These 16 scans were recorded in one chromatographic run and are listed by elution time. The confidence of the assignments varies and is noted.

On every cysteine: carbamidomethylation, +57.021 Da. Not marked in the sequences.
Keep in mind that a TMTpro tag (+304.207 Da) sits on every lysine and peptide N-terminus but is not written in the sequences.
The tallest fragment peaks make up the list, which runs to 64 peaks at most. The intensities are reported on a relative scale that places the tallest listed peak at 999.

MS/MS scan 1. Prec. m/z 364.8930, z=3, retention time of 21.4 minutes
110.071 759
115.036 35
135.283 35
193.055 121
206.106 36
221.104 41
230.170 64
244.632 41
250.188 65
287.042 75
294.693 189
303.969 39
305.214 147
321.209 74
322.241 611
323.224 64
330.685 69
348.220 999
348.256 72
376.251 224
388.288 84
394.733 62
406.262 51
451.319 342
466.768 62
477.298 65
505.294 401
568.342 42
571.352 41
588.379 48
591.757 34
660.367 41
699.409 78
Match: none found

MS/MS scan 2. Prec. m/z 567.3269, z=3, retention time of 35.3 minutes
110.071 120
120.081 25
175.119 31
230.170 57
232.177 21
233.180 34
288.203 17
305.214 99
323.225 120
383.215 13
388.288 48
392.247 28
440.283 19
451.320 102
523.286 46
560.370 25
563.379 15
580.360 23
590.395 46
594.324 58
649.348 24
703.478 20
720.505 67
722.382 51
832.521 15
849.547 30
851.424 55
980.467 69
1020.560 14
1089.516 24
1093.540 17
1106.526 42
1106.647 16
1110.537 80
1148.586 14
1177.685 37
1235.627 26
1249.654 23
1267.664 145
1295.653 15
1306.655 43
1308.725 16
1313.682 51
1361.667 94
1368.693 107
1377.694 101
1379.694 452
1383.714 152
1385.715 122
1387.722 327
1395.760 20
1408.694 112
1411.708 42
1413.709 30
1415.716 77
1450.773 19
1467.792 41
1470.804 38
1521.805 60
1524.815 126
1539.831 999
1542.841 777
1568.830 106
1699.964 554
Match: SMAQEEIRK
Posterior probability: 90%
Calculated mass: 1698.9584 Da; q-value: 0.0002; Source protein: ATP-binding cassette sub-family A member 2 (Abca2, Q9ESR9); Stretches of unproven order: I7-R8
Fragment matches:
451.320	y1
720.505	y3
849.547	y4
1106.647	y6
1177.685	y7
1308.725	y8
392.247	b1
523.286	b2
594.324	b3
722.382	b4
851.424	b5
980.467	b6
1249.654	b8
590.395	y2-NH3
703.478	y3-NH3
832.521	y4-NH3
1699.964	precursor
305.214	intact tag

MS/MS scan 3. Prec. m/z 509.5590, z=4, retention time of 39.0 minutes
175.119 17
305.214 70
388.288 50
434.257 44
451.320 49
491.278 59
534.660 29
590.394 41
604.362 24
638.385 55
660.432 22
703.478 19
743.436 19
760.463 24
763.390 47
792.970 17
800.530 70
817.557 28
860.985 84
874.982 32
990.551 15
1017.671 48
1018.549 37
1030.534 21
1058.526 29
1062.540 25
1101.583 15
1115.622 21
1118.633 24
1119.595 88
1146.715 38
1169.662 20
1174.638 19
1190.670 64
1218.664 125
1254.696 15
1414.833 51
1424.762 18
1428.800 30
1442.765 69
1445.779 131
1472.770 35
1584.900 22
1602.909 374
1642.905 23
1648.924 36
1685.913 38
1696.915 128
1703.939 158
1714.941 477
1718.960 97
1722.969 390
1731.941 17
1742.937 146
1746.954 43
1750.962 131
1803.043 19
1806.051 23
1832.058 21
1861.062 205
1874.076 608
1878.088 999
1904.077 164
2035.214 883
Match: EGIREETVPLRK
Posterior probability: 90%
Calculated mass: 2034.2083 Da; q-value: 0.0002; Source protein: Proteasome subunit beta type-1 (Psmb1, P18421); Stretches of unproven order: P9-L10
Fragment matches:
451.320	y1
817.557	y4
1017.671	y6
1146.715	y7
638.385	y8 2+
534.660	y11 3+
434.257	b1
491.278	b2
604.362	b3
760.463	b4
1018.549	b6
1119.595	b7
1218.664	b8
1428.800	b10
1584.900	b11
590.394	y2-NH3
703.478	y3-NH3
800.530	y4-NH3
1414.833	y9-NH3
743.436	b4-NH3
1101.583	b7-H2O
990.551	a6
1190.670	a8
2035.214	precursor
305.214	intact tag

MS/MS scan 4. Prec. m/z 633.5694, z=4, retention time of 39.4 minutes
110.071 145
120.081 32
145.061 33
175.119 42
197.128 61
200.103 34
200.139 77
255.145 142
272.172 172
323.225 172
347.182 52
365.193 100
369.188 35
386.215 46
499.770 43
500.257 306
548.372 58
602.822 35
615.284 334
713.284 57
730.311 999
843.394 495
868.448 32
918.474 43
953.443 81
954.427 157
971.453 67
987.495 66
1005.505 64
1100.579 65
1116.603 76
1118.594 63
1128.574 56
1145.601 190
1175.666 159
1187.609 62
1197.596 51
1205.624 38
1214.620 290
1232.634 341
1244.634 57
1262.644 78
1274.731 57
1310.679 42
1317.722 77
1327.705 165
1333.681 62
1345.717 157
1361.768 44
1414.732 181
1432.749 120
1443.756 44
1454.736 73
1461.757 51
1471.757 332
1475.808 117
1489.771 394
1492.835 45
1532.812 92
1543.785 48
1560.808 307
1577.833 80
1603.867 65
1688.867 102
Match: NLHQSNFSLSGAQIDDNNPR
Posterior probability: 99%
Calculated mass: 2530.2485 Da; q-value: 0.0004; Source protein: Dihydropyrimidinase-related protein 1 (Crmp1, Q62950); Stretches of unproven order: N1-N6
Fragment matches:
175.119	y1
272.172	y2
386.215	y3
500.257	y4
615.284	y5
730.311	y6
843.394	y7
971.453	y8
499.770	b6 2+
1145.601	b7
1232.634	b8
1345.717	b9
1432.749	b10
1489.771	b11
1560.808	b12
1688.867	b13
255.145	y2-NH3
369.188	y3-NH3
713.284	y6-NH3
953.443	y8-H2O
954.427	y8-NH3
1128.574	b7-NH3
1214.620	b8-H2O
1327.705	b9-H2O
1414.732	b10-H2O
1471.757	b11-H2O
1543.785	b12-NH3
1317.722	a9
1532.812	a12
145.061	int. SG
200.103	int. AQ
110.071	immonium H
120.081	immonium F

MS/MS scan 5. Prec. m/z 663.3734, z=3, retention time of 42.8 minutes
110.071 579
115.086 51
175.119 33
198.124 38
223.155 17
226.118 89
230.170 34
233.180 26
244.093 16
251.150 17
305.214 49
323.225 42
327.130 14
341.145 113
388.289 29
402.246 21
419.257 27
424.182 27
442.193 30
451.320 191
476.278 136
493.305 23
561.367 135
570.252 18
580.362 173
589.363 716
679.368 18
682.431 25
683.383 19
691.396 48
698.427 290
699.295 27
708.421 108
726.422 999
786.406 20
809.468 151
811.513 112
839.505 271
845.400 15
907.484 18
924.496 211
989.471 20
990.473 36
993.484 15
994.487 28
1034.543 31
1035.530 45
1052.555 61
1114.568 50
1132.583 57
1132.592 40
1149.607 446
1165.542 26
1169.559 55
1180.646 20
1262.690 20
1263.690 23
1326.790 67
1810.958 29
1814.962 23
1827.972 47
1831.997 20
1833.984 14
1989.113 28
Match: NGLHLPQDTQEK
Posterior probability: 99%
Calculated mass: 1987.0984 Da; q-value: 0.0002; Source protein: Thimet oligopeptidase (Thop1, P24155); Stretches of unproven order: none
Fragment matches:
451.320	y1
580.362	y2
708.421	y3
809.468	y4
924.496	y5
1052.555	y6
1149.607	y7
1262.690	y8
419.257	b1
476.278	b2
589.363	b3
726.422	b4
839.505	b5
691.396	y3-NH3
1034.543	y6-H2O
1035.530	y6-NH3
1132.583	y7-NH3
561.367	a3
698.427	a4
811.513	a5
198.124	int. PQ-CO
223.155	int. LH-CO
226.118	int. PQ
244.093	int. QD
251.150	int. LH
341.145	int. PQD
442.193	int. PQDT
570.252	int. PQDTQ
699.295	int. PQDTQE
110.071	immonium H
305.214	intact tag
1263.690	y8 M+1

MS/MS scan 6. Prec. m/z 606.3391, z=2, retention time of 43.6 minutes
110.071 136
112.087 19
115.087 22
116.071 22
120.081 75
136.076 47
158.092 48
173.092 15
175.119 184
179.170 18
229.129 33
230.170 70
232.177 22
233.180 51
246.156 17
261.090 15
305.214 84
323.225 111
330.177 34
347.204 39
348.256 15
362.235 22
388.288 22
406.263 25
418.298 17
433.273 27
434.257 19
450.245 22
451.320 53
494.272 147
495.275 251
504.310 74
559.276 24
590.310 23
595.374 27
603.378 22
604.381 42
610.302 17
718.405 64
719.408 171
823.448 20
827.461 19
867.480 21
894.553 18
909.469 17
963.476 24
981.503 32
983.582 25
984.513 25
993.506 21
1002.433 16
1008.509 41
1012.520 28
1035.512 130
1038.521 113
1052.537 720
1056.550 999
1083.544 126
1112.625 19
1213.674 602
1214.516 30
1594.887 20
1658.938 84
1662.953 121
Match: GAAVDFTAR
Posterior probability: 90%
Calculated mass: 1210.6631 Da; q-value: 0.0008; Stretches of unproven order: none
Fragment matches:
175.119	y1
246.156	y2
347.204	y3
494.272	y4
362.235	b1
433.273	b2
504.310	b3
603.378	b4
718.405	b5
158.092	y1-NH3
229.129	y2-NH3
330.177	y3-NH3
112.087	immonium R-NH3
120.081	immonium F
305.214	intact tag

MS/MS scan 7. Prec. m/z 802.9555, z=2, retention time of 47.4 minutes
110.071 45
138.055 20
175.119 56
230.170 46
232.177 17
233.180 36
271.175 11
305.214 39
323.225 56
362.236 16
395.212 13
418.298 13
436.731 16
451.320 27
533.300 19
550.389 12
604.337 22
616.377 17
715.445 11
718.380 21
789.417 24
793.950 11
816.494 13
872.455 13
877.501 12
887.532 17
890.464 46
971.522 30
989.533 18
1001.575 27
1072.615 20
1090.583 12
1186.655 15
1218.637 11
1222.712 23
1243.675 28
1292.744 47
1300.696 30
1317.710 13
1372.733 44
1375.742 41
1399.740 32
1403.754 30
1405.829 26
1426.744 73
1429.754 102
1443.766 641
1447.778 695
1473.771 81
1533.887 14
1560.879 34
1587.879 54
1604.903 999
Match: GGNANATVTQVLR
Posterior probability: 90%
Calculated mass: 1603.8967 Da; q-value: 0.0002; Stretches of unproven order: none
Fragment matches:
175.119	y1
616.377	y5
715.445	y6
816.494	y7
887.532	y8
1001.575	y9
1072.615	y10
1186.655	y11
1243.675	y12
362.236	b1
533.300	b3
604.337	b4
718.380	b5
789.417	b6
890.464	b7
989.533	b8
1090.583	b9
1218.637	b10
1317.710	b11
271.175	y2-NH3
872.455	b7-H2O
971.522	b8-H2O
793.950	precursor-H2O 2+
1604.903	precursor
305.214	intact tag

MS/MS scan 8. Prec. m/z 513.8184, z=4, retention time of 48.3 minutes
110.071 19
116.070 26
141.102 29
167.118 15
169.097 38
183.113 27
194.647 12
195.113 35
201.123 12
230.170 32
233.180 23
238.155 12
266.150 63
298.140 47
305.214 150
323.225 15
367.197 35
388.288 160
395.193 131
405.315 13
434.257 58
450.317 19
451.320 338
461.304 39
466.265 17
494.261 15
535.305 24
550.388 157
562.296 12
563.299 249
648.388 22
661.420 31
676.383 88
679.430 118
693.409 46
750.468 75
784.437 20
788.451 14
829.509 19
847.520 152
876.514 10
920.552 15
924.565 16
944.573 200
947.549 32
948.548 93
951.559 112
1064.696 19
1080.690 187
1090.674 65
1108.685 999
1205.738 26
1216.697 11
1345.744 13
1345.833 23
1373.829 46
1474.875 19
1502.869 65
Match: EEIKPPAEVK
Posterior probability: 99%
Calculated mass: 2051.2448 Da; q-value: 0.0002; Source protein: Neurofilament heavy polypeptide (Nefh, P16884); Stretches of unproven order: none
Fragment matches:
451.320	y1
550.388	y2
679.430	y3
750.468	y4
847.520	y5
944.573	y6
434.257	b1
563.299	b2
676.383	b3
1108.685	b4
1205.738	b5
1373.829	b7
1502.869	b8
661.420	y3-H2O
829.509	y5-H2O
1090.674	b4-H2O
535.305	a2
648.388	a3
1080.690	a4
1345.833	a7
1474.875	a8
141.102	int. PA-CO
167.118	int. PP-CO
169.097	int. PA
195.113	int. PP
266.150	int. PPA
298.140	int. PAE
395.193	int. PPAE
494.261	int. PPAEV
305.214	intact tag

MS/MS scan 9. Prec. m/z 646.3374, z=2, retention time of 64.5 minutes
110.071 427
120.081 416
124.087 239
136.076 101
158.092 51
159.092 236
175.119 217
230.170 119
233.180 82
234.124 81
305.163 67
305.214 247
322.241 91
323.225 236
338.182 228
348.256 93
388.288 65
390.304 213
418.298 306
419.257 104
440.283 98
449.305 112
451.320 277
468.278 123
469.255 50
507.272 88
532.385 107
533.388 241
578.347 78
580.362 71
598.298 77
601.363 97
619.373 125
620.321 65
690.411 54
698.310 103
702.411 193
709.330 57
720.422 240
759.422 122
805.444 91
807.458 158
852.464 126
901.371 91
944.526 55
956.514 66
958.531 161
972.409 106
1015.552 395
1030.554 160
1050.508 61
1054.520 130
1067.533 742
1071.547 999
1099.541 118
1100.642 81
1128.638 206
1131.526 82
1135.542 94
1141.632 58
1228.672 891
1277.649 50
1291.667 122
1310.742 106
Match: IM[+15.9949]EEFFR
Posterior probability: 50%
Could also be: LM[+15.9949]EEFFR [40%]
Fragment matches (top candidate):
175.119	y1
469.255	y3
598.298	y4
418.298	b1
158.092	y1-NH3
305.163	y2-NH3
709.330	y5-H2O
759.422	b4-CH4SO
1099.541	b6-H2O
390.304	a1
1291.667	precursor
120.081	immonium F
305.214	intact tag

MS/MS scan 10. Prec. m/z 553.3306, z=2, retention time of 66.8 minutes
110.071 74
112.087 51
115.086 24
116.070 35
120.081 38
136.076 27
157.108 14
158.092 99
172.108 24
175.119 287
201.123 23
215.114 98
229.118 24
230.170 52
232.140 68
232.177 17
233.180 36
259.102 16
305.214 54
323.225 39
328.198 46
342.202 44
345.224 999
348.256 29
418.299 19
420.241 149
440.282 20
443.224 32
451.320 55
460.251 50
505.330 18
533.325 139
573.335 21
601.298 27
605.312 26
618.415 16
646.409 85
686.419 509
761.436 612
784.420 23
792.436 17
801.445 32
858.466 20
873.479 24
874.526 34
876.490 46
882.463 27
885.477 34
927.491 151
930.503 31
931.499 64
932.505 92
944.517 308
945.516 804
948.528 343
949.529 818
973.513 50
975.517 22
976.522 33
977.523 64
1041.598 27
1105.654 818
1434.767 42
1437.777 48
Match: DLLDIGR
Posterior probability: 99%
Calculated mass: 1104.6464 Da; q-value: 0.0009; Stretches of unproven order: none
Fragment matches:
175.119	y1
232.140	y2
345.224	y3
460.251	y4
573.335	y5
686.419	y6
420.241	b1
533.325	b2
646.409	b3
761.436	b4
874.526	b5
157.108	y1-H2O
158.092	y1-NH3
215.114	y2-NH3
328.198	y3-NH3
443.224	y4-NH3
505.330	a2
618.415	a3
1105.654	precursor
201.123	int. LD-CO
229.118	int. LD
342.202	int. LLD
112.087	immonium R-NH3
305.214	intact tag

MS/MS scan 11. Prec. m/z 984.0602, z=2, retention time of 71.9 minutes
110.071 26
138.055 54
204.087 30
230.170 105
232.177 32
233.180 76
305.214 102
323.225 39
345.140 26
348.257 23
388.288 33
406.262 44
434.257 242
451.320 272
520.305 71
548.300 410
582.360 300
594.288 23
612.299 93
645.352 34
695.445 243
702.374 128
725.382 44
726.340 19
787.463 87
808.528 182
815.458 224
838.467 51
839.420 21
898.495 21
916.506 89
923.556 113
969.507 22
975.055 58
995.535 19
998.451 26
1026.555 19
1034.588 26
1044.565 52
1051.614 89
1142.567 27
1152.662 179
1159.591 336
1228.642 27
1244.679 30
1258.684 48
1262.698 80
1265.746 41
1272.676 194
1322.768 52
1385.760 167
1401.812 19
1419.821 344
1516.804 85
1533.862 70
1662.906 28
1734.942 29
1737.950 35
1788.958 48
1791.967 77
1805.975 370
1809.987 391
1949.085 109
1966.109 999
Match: ENPGLTQDIIMK
Posterior probability: 99%
Calculated mass: 1966.1054 Da; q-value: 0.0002; Source protein: Programmed cell death protein 10 (Pdcd10, Q6NX65); Stretches of unproven order: none
Fragment matches:
451.320	y1
582.360	y2
695.445	y3
808.528	y4
923.556	y5
1051.614	y6
1152.662	y7
1265.746	y8
1322.768	y9
1419.821	y10
1533.862	y11
434.257	b1
548.300	b2
645.352	b3
702.374	b4
815.458	b5
916.506	b6
1044.565	b7
1159.591	b8
1272.676	b9
1385.760	b10
1516.804	b11
1034.588	y6-NH3
1401.812	y10-H2O
898.495	b6-H2O
1026.555	b7-H2O
1142.567	b8-NH3
406.262	a1
520.305	a2
787.463	a5
1244.679	a9
975.055	precursor-H2O 2+
345.140	int. TQD
612.299	int. PGLTQD
305.214	intact tag

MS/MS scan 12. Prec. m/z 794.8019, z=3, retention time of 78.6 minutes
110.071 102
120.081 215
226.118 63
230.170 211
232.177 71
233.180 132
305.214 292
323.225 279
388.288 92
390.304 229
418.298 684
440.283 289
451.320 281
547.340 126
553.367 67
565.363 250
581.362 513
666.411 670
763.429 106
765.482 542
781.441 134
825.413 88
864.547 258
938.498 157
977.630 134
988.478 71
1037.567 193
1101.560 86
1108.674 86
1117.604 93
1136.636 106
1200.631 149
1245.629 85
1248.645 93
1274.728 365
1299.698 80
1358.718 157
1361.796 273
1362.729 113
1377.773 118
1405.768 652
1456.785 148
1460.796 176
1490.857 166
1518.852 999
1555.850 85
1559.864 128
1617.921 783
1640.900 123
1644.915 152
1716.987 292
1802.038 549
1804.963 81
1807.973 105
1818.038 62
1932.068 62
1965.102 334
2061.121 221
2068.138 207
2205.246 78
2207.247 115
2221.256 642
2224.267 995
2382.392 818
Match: none found

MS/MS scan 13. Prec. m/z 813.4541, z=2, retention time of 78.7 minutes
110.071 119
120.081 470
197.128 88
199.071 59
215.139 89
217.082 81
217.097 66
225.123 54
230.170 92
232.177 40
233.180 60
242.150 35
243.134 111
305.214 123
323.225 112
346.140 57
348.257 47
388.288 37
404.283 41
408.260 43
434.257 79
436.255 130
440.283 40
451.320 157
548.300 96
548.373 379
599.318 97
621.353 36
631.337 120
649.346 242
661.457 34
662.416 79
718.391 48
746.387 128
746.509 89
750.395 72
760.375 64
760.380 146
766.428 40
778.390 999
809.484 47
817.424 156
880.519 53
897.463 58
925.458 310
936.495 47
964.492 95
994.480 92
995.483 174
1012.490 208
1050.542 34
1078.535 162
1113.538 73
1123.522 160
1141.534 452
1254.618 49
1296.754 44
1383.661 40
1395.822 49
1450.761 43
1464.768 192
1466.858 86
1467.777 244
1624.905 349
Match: MYFAFNPK
Posterior probability: 99%
Calculated mass: 1624.8933 Da; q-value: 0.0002; Source protein: Insulin-like growth factor 1 receptor (Igf1r, P24062); Stretches of unproven order: none
Fragment matches:
451.320	y1
548.373	y2
662.416	y3
809.484	y4
880.519	y5
436.255	b1
599.318	b2
746.387	b3
817.424	b4
964.492	b5
1078.535	b6
408.260	a1
718.391	a3
936.495	a5
1050.542	a6
120.081	immonium F
305.214	intact tag

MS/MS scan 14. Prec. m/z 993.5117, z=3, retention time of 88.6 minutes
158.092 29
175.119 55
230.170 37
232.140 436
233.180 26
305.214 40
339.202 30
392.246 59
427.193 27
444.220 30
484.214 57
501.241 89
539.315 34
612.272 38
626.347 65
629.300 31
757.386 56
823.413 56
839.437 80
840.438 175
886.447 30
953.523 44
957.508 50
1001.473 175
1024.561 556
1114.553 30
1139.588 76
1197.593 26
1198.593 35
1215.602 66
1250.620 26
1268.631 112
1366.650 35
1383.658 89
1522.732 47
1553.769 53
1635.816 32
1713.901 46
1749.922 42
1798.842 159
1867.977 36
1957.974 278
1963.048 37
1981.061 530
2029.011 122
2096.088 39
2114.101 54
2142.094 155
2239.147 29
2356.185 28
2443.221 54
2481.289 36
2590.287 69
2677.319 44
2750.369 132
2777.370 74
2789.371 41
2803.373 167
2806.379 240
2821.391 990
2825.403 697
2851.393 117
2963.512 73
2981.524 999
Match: SFSMQDLTLIRDEDALPLQGPDGR
Posterior probability: 90%
Calculated mass: 2977.5140 Da; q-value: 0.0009; Stretches of unproven order: Q5-L16, P17-L18, P21-D22
Fragment matches:
175.119	y1
232.140	y2
444.220	y4
501.241	y5
629.300	y6
839.437	y8
392.246	b1
539.315	b2
626.347	b3
757.386	b4
158.092	y1-NH3
427.193	y4-NH3
484.214	y5-NH3
612.272	y6-NH3
305.214	intact tag

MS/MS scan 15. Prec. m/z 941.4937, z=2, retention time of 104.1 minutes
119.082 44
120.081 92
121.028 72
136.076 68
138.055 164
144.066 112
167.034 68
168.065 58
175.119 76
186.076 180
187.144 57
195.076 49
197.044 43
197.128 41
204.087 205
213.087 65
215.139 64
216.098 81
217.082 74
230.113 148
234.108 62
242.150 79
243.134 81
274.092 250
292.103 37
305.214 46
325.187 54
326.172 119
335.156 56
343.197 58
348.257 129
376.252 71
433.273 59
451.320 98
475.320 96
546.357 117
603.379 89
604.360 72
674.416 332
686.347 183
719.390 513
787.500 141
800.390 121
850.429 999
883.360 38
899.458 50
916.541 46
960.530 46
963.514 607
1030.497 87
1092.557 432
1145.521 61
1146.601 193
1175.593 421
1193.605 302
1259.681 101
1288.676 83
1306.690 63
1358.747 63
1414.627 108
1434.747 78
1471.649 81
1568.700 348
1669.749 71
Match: AVEDMLETLQITQS
Posterior probability: 99%
Calculated mass: 1880.9726 Da; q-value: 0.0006; Source protein: ER membrane protein complex subunit 2 (Emc2, B0BNG0); Stretches of unproven order: Q13-S14
Fragment matches:
234.108	y2
335.156	y3
376.252	b1
475.320	b2
604.360	b3
719.390	b4
850.429	b5
963.514	b6
1092.557	b7
1193.605	b8
1306.690	b9
1434.747	b10
216.098	y2-H2O
217.082	y2-NH3
1175.593	b8-H2O
1288.676	b9-H2O
348.257	a1
187.144	int. TL-CO
197.128	int. TL-H2O
215.139	int. TL
230.113	int. TQ
242.150	int. LQ
243.134	int. LE
325.187	int. TLQ-H2O
343.197	int. TLQ
305.214	intact tag

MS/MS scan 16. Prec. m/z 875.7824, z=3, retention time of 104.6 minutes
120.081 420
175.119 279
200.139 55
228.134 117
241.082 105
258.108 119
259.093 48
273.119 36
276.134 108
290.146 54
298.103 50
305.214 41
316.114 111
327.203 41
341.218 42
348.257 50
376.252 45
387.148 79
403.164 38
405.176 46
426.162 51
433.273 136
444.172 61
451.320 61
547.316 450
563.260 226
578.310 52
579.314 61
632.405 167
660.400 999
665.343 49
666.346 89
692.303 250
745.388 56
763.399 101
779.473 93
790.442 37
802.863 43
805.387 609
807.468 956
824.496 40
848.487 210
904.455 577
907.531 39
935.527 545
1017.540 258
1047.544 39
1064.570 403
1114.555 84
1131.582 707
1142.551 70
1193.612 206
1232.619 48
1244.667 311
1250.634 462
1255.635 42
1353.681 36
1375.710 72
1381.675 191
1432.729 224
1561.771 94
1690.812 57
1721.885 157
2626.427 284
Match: QNLFQEEGMINLVLECIDR
Posterior probability: 99%
Calculated mass: 2624.3263 Da; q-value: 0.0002; Source protein: Ryanodine receptor 2 (Ryr2, B0LPN4); Stretches of unproven order: C16-I17
Fragment matches:
175.119	y1
290.146	y2
563.260	y4
692.303	y5
805.387	y6
904.455	y7
1017.540	y8
1131.582	y9
1244.667	y10
1375.710	y11
1432.729	y12
1561.771	y13
1690.812	y14
433.273	b1
547.316	b2
660.400	b3
807.468	b4
935.527	b5
1064.570	b6
1193.612	b7
1250.634	b8
1381.675	b9
1721.885	b12
273.119	y2-NH3
1114.555	y9-NH3
790.442	b4-NH3
1047.544	b6-NH3
1232.619	b8-H2O
632.405	a3
779.473	a4
907.531	a5
1353.681	a9
200.139	int. NL-CO
228.134	int. NL
241.082	int. EE-H2O
258.108	int. QE
259.093	int. EE
276.134	int. FQ
298.103	int. EEG-H2O
316.114	int. EEG
327.203	int. NLV
341.218	int. INL
387.148	int. QEE
403.164	int. LEC
405.176	int. FQE
444.172	int. QEEG
120.081	immonium F
305.214	intact tag

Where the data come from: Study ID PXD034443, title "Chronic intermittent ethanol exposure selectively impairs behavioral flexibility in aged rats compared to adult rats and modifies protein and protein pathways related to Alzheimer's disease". Sample origin: Rattus norvegicus. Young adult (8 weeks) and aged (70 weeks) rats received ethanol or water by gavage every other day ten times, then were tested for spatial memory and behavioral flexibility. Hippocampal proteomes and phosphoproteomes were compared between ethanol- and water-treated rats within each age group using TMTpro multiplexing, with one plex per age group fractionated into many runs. The protease here was trypsin. Data were collected on Q Exactive HF.